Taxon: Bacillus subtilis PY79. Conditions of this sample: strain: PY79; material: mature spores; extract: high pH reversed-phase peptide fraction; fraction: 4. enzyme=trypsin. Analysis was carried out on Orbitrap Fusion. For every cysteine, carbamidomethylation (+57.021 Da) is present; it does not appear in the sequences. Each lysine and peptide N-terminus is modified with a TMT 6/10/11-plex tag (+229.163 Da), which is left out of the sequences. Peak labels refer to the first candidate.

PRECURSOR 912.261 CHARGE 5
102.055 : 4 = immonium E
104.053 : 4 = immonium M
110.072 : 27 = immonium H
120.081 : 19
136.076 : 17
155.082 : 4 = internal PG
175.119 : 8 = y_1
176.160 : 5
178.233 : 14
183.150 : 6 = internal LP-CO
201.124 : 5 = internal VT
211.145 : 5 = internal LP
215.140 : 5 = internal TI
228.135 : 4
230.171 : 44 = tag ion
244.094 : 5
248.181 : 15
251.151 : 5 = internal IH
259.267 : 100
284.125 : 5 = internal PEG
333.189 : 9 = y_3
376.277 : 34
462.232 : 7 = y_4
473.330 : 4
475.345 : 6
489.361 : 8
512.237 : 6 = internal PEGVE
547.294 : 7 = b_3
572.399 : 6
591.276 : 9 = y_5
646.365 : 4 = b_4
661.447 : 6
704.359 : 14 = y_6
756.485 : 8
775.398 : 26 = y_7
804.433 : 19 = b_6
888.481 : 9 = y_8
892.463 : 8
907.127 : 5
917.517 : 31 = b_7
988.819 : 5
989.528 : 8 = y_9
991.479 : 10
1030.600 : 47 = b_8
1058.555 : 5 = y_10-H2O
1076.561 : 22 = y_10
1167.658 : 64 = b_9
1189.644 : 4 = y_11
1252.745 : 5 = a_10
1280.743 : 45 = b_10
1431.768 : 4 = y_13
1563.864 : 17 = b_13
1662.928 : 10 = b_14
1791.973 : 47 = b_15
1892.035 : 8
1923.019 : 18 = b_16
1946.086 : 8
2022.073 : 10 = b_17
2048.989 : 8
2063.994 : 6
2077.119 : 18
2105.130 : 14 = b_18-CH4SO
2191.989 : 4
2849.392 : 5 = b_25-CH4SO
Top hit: TTDVTGIIHLPEGVEMVM(+15.99)PGDNTEMNVELISTIAIEEGTR, 0.50 or TTDVTGIIHLPEGVEMVMPGDNTEM(+15.99)NVELISTIAIEEGTR, 0.45
Localization is not certain.
Organism: Bacillus subtilis
Measured neutral mass: 4556.269 Da